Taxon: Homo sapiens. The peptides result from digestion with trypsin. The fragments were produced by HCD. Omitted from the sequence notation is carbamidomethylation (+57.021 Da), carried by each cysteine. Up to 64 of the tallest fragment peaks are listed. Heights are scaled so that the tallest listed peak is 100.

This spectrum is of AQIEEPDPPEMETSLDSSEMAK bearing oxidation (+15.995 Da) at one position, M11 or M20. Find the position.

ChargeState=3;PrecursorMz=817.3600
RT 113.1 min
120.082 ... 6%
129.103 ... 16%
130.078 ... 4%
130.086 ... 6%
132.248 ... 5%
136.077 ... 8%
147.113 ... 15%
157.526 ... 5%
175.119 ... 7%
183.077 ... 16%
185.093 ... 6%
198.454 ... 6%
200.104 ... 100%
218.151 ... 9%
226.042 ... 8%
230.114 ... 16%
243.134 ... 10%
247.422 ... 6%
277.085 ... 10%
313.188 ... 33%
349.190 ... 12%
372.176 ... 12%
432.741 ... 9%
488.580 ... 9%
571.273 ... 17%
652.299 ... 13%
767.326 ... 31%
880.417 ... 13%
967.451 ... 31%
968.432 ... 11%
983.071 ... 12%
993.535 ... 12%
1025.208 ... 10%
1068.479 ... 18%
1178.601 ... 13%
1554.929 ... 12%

ion(s): y6 at 652.299, y7 at 767.326 and y9 at 967.451 | fits: M11 | does not fit: M20. Site = M11; peptide = AQIEEPDPPEM(ox)ETSLDSSEMAK.

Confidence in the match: near certain
Fragment matches:
  129.103 y1-H2O
  130.086 y1-NH3
  147.113 y1
  183.077 b2-NH3
  200.104 b2
  218.151 y2
  243.134 internal IE
  277.085 internal EM(ox)
  313.188 b3
  349.190 y3
  372.176 internal IEE
  571.273 b5
  652.299 y6
  767.326 y7
  967.451 y9